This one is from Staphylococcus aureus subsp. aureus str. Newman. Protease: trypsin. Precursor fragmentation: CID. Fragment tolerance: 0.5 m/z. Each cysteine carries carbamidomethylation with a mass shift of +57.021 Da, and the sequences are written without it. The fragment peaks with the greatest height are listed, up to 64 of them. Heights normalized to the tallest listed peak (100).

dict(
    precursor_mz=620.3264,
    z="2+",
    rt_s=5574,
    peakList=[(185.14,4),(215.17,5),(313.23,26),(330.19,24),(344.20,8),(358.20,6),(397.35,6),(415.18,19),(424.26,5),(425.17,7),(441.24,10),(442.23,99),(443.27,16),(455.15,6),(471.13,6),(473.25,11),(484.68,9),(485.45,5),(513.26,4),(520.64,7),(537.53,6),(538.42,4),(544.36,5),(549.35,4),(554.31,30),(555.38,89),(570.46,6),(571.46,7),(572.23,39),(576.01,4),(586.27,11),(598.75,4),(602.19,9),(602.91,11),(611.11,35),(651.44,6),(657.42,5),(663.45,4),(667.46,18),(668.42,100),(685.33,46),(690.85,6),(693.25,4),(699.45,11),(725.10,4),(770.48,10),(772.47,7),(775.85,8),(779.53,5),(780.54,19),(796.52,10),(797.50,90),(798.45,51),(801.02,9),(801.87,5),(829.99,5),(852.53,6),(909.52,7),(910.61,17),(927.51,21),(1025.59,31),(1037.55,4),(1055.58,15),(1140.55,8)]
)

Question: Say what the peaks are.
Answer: 185.14: y1; 313.23: y2; 442.23: y3; 555.38: y4; 668.42: y5; 797.50: y6; 910.61: y7; 1025.59: y8; 1140.55: y9; 215.17: b2; 330.19: b3; 443.27: b4; 572.23: b5; 685.33: b6; 927.51: b8; 1055.58: b9; 424.26: y3-H2O; 651.44: y5-NH3; 779.53: y6-H2O; 554.31: b5-H2O; 667.46: b6-H2O; 909.52: b8-H2O; 1037.55: b9-H2O; 415.18: a4; 544.36: a5; 657.42: a6; 770.48: a7; 780.54: b7-H2O or y6-NH3; 611.11: prec-H2O(2+)

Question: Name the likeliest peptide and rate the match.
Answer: VDDLELLEQR(+10.01)
Probability correct: 0.99

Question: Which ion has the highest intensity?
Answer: Ion: y5. m/z: 668.42. Corresponds to the last 5 residues (LLEQR), charge 1+.

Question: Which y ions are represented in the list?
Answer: y1, y2, y3, y4, y5, y6, y7, y8 and y9.

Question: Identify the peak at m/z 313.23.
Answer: That's y2 at m/z 313.23, in other words the last 2 residues (QR), charge 1+.

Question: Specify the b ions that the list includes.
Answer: b2, b3, b4, b5, b6, b8 and b9.